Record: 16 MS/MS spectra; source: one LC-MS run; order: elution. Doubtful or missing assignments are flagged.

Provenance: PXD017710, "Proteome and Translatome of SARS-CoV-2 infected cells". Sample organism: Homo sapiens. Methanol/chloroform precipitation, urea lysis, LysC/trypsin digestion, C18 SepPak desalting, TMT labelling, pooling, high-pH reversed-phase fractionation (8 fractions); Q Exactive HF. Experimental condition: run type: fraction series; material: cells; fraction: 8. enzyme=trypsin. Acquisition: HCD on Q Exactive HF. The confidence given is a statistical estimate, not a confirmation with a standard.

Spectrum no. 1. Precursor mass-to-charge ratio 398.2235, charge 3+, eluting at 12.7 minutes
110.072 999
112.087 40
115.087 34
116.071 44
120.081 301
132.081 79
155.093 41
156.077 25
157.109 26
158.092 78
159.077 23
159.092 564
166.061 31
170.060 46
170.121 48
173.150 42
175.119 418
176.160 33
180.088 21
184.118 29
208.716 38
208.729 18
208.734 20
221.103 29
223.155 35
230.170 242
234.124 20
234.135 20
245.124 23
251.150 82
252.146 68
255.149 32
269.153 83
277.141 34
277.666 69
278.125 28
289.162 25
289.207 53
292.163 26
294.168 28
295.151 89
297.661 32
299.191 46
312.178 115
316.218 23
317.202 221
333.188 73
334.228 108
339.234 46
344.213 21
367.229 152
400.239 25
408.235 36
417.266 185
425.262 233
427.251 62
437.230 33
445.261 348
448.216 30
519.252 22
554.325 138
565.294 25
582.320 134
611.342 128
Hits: {"(tmt)-SQHWLHR": "99%"}
Peaks accounted for: 110.07 [H immonium], 112.09 [R-NH3 immonium], 157.11 [y1-H2O], 158.09 [y1-NH3], 159.09 [W immonium], 175.12 [y1], 223.16 [int LH-CO], 230.17 [whole tag], 251.15 [int LH], 289.21 [a1], 294.17 [y2-H2O], 295.15 [y2-NH3], 297.66 [y4-NH3^2+], 312.18 [y2], 317.20 [b1], 408.24 [y3-NH3], 417.27 [a2], 425.26 [y3], 427.25 [b2-H2O], 437.23 [int HWL], 445.26 [b2], 554.33 [a3], 565.29 [b3-NH3], 582.32 [b3], 611.34 [y4]

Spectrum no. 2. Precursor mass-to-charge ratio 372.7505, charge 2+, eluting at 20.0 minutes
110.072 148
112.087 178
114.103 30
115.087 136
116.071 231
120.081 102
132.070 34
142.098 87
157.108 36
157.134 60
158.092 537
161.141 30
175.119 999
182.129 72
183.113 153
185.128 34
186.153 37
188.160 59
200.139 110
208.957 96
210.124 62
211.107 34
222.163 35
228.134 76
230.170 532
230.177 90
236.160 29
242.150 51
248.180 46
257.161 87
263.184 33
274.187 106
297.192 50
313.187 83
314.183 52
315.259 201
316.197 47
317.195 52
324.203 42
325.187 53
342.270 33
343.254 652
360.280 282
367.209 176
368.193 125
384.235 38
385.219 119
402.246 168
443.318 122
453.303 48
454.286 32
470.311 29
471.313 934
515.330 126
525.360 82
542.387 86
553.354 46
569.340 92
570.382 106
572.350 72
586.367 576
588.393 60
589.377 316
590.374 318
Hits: none found

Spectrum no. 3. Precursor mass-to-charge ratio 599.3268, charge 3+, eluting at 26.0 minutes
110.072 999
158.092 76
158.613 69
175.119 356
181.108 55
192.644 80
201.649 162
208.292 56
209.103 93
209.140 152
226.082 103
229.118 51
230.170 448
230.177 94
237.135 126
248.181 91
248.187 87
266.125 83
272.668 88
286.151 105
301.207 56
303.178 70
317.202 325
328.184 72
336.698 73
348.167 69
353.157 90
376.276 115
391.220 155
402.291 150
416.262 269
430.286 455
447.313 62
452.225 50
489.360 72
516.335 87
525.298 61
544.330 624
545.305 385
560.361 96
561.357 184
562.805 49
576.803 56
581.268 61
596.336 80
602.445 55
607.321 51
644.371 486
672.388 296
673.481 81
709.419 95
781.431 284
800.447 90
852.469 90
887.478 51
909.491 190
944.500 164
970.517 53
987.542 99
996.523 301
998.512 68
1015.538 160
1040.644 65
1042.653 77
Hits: {"(tmt)-SINQQSGAHVELQR": "99%"}
Peaks accounted for: 110.07 [H immonium], 158.09 [y1-NH3], 175.12 [y1], 181.11 [int AH-CO], 209.10 [int AH], 209.14 [int HV-CO], 229.12 [int VE], 230.17 [whole tag], 237.14 [int HV], 266.13 [int GAH], 286.15 [y2-NH3], 303.18 [y2], 317.20 [b1], 353.16 [int SGAH], 391.22 [y6^2+], 402.29 [a2], 416.26 [y3], 430.29 [b2], 516.34 [a3], 544.33 [b3], 545.31 [y4], 576.80 [b9^2+], 644.37 [y5], 672.39 [b4], 781.43 [y6], 800.45 [b5], 852.47 [y7], 887.48 [b6], 909.49 [y8], 944.50 [b7], 987.54 [a8], 996.52 [y9], 998.51 [b8-NH3], 1015.54 [b8]

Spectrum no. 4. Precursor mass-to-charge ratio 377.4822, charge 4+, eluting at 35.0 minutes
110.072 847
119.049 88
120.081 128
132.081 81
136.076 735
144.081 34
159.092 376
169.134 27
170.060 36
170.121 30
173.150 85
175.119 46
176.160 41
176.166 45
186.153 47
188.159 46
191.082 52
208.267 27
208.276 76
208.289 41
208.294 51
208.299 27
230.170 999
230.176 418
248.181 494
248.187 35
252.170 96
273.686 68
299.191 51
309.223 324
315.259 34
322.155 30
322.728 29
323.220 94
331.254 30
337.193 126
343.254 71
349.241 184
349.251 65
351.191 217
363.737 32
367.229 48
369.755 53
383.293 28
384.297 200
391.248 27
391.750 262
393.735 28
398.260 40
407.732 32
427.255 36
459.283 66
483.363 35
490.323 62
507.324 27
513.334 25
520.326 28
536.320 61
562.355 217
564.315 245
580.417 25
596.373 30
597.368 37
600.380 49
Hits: not identified

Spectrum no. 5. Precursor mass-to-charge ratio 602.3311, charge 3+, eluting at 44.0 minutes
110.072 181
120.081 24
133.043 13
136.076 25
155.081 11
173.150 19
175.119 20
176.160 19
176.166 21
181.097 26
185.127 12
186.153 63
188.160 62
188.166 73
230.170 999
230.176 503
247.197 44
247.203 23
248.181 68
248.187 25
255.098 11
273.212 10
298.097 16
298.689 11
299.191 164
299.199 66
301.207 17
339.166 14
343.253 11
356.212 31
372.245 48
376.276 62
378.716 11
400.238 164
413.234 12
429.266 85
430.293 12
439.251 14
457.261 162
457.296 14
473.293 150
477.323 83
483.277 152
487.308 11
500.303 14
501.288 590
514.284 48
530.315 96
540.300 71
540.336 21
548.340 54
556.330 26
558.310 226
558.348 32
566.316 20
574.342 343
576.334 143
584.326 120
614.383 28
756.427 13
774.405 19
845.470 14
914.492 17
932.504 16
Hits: {"(tmt)-AAGFPTASVC(cam)HTK(tmt)": "90%"}
Peaks accounted for: 110.07 [H immonium], 120.08 [F immonium], 133.04 [C(cam) immonium], 230.17 [whole tag], 273.21 [a1], 298.69 [y3-H2O^2+], 301.21 [b1], 372.25 [b2], 376.28 [y1], 429.27 [b3], 477.32 [y2], 548.34 [a4], 576.33 [b4], 614.38 [y3], 756.43 [b6-H2O], 774.41 [y4], 845.47 [b7], 914.49 [b8-H2O], 932.50 [b8]

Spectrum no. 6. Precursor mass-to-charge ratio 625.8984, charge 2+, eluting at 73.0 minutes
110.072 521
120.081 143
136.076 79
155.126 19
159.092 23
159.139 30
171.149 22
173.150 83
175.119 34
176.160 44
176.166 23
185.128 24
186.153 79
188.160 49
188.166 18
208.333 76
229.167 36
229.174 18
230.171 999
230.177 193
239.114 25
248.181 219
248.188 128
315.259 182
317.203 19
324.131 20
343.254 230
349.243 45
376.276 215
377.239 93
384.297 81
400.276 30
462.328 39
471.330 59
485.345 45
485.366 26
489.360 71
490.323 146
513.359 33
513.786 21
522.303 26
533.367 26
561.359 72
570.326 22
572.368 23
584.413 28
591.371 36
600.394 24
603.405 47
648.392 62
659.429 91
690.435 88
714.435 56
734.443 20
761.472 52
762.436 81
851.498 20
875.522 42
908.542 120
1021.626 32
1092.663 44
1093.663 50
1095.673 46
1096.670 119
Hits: {"(tmt)-IFASNLK(tmt)": "99%"}
Peaks accounted for: 120.08 [F immonium], 230.17 [whole tag], 315.26 [a1], 343.25 [b1], 376.28 [y1], 462.33 [a2], 489.36 [y2], 490.32 [b2], 533.37 [a3], 561.36 [b3], 603.41 [y3], 648.39 [b4], 690.44 [y4], 734.44 [a5], 761.47 [y5], 762.44 [b5], 875.52 [b6], 908.54 [y6]

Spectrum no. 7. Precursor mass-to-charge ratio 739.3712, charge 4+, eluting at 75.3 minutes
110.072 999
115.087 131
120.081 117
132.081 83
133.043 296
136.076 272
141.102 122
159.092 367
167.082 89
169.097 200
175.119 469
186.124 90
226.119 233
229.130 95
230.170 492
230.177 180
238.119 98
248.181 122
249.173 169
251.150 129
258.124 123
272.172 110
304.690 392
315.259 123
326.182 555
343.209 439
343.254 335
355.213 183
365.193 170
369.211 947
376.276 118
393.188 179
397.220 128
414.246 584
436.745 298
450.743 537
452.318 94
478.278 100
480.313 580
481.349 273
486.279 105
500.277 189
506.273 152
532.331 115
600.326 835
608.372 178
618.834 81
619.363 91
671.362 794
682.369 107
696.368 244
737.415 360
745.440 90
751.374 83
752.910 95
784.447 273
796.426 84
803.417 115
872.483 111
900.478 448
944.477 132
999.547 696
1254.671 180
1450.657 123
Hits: {"(tmt)-LHQEYVPSAHLSGTC(cam)TC(cam)LAWAPAR": "99%"}
Peaks accounted for: 110.07 [H immonium], 133.04 [C(cam) immonium], 136.08 [Y immonium], 141.10 [int AP-CO], 159.09 [W immonium], 169.10 [int AP], 175.12 [y1], 229.13 [y2-NH3], 230.17 [whole tag], 251.15 [int HL], 258.12 [int AW], 304.69 [b3^2+], 315.26 [a1], 326.18 [y3-NH3], 343.21 [y3], 343.25 [b1], 369.21 [b4^2+], 393.19 [int PSAH], 397.22 [y4-NH3], 414.25 [y4], 450.74 [b5^2+], 452.32 [a2], 480.31 [b2], 500.28 [b6^2+], 506.27 [int PSAHL], 600.33 [y5], 608.37 [b3], 618.83 [b9-H2O^2+], 671.36 [y6], 696.37 [b10^2+], 737.42 [b4], 752.91 [b11^2+], 784.45 [y7], 796.43 [b12^2+], 872.48 [a5], 900.48 [b5], 944.48 [y8], 999.55 [b6], 1254.67 [b9], 1450.66 [y13]

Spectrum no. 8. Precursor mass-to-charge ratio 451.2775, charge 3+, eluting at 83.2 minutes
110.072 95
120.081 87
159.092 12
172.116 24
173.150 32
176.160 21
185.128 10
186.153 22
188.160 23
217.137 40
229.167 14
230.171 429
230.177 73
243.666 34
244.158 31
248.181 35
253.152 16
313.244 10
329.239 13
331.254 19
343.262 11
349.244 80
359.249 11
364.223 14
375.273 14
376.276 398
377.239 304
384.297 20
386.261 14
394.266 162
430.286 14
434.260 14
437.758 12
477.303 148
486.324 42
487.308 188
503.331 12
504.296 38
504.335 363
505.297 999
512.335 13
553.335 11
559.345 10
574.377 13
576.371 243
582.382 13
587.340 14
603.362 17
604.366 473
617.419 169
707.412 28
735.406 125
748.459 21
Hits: {"(tmt)-FQVMIQK(tmt)": "99%"}
Peaks accounted for: 120.08 [F immonium], 230.17 [whole tag], 244.16 [y2-NH3^2+], 349.24 [a1], 359.25 [y1-NH3], 376.28 [y1], 377.24 [b1], 477.30 [a2], 486.32 [y2-H2O], 487.31 [y2-NH3], 504.34 [y2], 505.30 [b2], 576.37 [a3], 587.34 [b3-NH3], 604.37 [b3], 617.42 [y3], 707.41 [a4], 735.41 [b4], 748.46 [y4]

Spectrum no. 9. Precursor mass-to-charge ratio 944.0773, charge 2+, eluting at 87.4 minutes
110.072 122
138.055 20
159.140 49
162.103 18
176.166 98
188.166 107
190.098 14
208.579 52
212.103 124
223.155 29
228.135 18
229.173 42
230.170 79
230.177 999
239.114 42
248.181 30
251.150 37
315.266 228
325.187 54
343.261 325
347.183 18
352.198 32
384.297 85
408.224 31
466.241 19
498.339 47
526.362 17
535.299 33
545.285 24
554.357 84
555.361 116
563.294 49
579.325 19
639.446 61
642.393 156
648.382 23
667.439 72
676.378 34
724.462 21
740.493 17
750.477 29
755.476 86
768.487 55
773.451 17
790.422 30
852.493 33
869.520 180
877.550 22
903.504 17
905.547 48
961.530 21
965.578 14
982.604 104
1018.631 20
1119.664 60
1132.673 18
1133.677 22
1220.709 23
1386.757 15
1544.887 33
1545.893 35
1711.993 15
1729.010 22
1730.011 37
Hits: {"(tmt)-IQQRNITTVVEK(tmt)": "55%"}
Peaks accounted for: 230.17 [whole tag], 343.26 [b1], 642.39 [b9^2+], 755.48 [b4], 852.49 [b5-NH3], 869.52 [b5], 905.55 [y6], 965.58 [b6-NH3], 982.60 [b6], 1018.63 [y7], 1132.67 [y8], 1133.68 [y8 M+1], 1544.89 [y11], 1545.89 [y11 M+1]

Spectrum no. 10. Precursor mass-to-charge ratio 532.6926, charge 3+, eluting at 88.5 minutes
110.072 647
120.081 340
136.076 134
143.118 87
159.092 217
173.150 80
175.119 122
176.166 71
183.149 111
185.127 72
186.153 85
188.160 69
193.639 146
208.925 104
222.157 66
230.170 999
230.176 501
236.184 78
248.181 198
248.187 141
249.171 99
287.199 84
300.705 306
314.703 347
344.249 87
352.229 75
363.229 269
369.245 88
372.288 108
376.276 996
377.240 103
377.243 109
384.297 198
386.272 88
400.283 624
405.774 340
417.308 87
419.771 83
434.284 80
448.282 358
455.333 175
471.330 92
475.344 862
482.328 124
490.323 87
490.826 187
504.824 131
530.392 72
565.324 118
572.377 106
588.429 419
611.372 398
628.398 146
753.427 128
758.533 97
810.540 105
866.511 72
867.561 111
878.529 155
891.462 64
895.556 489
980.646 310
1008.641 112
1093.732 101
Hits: {"(tmt)-RLEPLGIIVK(tmt)": "99%"}
Peaks accounted for: 193.64 [b1^2+], 230.17 [whole tag], 314.70 [b3^2+], 363.23 [b4^2+], 376.28 [y1], 386.27 [b1], 419.77 [b5^2+], 448.28 [b6^2+], 475.34 [y2], 482.33 [b2-NH3], 504.82 [b7^2+], 588.43 [y3], 611.37 [b3-NH3], 628.40 [b3], 758.53 [y5], 867.56 [a6], 878.53 [b6-NH3], 895.56 [b6], 980.65 [a7], 1008.64 [b7]

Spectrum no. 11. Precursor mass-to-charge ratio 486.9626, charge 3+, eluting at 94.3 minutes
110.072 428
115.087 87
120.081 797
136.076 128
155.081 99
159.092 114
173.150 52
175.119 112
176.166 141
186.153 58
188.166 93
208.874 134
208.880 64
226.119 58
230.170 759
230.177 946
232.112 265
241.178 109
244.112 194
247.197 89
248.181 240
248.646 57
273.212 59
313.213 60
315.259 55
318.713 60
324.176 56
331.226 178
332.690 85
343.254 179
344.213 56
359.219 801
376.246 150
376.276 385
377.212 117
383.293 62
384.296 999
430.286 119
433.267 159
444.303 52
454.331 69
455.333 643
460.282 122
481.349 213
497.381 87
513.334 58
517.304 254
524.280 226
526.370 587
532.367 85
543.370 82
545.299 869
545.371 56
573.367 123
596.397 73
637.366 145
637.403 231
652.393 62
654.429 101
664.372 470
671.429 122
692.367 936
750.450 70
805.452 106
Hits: no confident match

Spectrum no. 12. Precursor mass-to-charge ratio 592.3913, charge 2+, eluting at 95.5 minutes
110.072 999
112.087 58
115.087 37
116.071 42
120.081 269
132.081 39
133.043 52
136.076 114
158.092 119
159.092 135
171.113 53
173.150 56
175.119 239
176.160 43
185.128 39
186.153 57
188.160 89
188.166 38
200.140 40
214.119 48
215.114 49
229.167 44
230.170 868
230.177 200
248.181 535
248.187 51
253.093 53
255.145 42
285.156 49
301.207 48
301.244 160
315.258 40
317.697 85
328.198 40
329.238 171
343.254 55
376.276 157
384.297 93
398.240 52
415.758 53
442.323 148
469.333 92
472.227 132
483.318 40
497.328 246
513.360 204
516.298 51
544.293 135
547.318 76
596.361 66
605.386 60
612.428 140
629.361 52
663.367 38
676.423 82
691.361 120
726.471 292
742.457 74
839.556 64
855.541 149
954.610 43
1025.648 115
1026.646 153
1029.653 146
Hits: {"(tmt)-VLAVNILGR": "99%"}
Peaks accounted for: 112.09 [R-NH3 immonium], 158.09 [y1-NH3], 175.12 [y1], 215.11 [y2-NH3], 230.17 [whole tag], 285.16 [int AVN], 301.24 [a1], 328.20 [y3-NH3], 329.24 [b1], 398.24 [int LAVN], 442.32 [b2], 513.36 [b3], 612.43 [b4], 726.47 [b5], 742.46 [y7], 839.56 [b6], 855.54 [y8]

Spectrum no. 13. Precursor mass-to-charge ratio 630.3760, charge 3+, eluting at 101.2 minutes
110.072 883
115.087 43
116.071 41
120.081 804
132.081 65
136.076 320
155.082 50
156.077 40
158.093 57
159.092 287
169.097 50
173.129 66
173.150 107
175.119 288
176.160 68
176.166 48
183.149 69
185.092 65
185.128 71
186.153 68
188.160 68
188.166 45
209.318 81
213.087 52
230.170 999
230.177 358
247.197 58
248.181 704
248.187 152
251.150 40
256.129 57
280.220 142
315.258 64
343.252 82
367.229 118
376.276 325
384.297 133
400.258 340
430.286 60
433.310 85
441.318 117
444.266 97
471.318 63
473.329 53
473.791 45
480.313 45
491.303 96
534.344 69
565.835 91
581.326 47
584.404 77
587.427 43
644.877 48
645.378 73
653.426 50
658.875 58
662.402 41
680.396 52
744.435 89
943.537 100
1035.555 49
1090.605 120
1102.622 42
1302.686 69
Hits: {"(tmt)-K(tmt)PDFPSWLVVSR": "95%"}
Peaks accounted for: 120.08 [F immonium], 158.09 [y1-NH3], 159.09 [W immonium], 175.12 [y1], 230.17 [whole tag], 400.26 [b3^2+], 473.79 [b4^2+], 565.84 [b6^2+], 587.43 [b1], 658.88 [b7^2+], 943.54 [y8], 1090.61 [y9], 1302.69 [y11]

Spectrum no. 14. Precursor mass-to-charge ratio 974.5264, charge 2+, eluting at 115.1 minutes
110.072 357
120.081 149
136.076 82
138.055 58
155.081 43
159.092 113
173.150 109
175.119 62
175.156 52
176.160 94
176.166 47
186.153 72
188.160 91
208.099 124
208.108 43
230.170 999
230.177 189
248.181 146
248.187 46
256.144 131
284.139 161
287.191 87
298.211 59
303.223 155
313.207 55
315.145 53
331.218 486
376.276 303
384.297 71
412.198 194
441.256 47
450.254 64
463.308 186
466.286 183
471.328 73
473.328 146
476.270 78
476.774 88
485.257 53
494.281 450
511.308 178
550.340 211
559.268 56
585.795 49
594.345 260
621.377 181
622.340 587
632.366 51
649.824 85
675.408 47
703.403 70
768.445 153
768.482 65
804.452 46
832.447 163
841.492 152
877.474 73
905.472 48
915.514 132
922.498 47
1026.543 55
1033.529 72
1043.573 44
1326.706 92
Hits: {"(tmt)-TYQPWQFFASSK(tmt)": "99%"}
Peaks accounted for: 120.08 [F immonium], 136.08 [Y immonium], 159.09 [W immonium], 230.17 [whole tag], 256.14 [int PW-CO], 284.14 [int PW], 303.22 [a1], 315.15 [int WQ], 331.22 [b1], 376.28 [y1], 412.20 [int QPW], 463.31 [y2], 466.29 [a2], 476.27 [b2-H2O], 494.28 [b2], 550.34 [y3], 559.27 [int PWQF], 594.35 [a3], 621.38 [y4], 622.34 [b3], 768.45 [y5], 877.47 [a5], 905.47 [b5], 915.51 [y6], 1026.54 [y7-NH3], 1033.53 [b6], 1043.57 [y7], 1326.71 [y9]

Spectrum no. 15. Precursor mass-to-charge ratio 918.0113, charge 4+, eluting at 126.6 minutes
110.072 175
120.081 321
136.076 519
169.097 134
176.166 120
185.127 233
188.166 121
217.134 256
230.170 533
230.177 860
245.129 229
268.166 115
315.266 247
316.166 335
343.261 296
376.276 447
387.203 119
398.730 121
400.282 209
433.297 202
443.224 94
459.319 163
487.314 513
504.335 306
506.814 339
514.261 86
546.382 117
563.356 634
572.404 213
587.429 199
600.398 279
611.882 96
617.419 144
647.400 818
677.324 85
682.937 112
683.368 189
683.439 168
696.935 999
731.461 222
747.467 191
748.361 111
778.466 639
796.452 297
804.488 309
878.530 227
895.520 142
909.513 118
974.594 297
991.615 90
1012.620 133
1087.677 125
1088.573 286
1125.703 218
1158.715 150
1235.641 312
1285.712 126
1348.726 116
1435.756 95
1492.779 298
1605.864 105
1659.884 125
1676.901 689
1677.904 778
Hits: {"(tmt)-K(tmt)PEAQLPAVYPFAAAMYQNELFNLQK(tmt)": "99%"}
Peaks accounted for: 120.08 [F immonium], 136.08 [Y immonium], 169.10 [int PA], 217.13 [int PF-CO], 230.17 [whole tag], 245.13 [int PF], 268.17 [int PAV], 316.17 [int PFA], 376.28 [y1], 387.20 [int PFAA], 504.34 [y2], 506.81 [b5^2+], 563.36 [b6^2+], 587.43 [b1], 600.40 [y3-NH3], 611.88 [b7^2+], 617.42 [y3], 647.40 [b8^2+], 696.94 [b9^2+], 731.46 [y4], 778.47 [b10^2+], 878.53 [y5], 974.59 [y6-NH3], 991.62 [y6], 1012.62 [b5], 1125.70 [b6]

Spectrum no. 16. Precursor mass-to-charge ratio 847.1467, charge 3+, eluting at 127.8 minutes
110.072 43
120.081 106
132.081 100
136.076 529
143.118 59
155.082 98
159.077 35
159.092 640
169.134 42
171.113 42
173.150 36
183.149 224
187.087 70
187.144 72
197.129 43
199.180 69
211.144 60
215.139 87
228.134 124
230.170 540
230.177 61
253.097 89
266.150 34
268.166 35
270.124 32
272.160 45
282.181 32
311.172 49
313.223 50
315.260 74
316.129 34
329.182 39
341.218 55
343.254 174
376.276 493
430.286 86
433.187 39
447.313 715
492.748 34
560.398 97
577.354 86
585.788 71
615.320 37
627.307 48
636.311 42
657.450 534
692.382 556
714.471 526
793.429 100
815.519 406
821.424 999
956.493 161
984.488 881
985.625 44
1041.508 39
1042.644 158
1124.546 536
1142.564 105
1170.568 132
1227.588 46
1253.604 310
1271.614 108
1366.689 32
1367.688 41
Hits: {"(tmt)-ISFDEYWTLIGGITGPIAK(tmt)": "99%"}
Peaks accounted for: 120.08 [F immonium], 136.08 [Y immonium], 143.12 [int IG-CO], 155.08 [int GP], 159.08 [int TG], 159.09 [W immonium], 171.11 [int IG], 183.15 [int PI-CO], 187.14 [int TL-CO], 197.13 [int TL-H2O], 211.14 [int PI], 215.14 [int TL], 228.13 [int IGG], 230.17 [whole tag], 268.17 [int GPI], 272.16 [int GIT], 282.18 [int PIA], 315.26 [a1], 329.18 [int GGIT], 341.22 [int LIGG], 343.25 [b1], 376.28 [y1], 430.29 [b2], 447.31 [y2], 560.40 [y3], 577.35 [b3], 657.45 [y4], 692.38 [b4], 714.47 [y5], 793.43 [a5], 815.52 [y6], 821.42 [b5], 956.49 [a6], 984.49 [b6], 985.63 [y8], 1042.64 [y9], 1170.57 [b7], 1253.60 [b8-H2O], 1271.61 [b8], 1366.69 [b9-H2O], 1367.69 [b9-H2O M+1]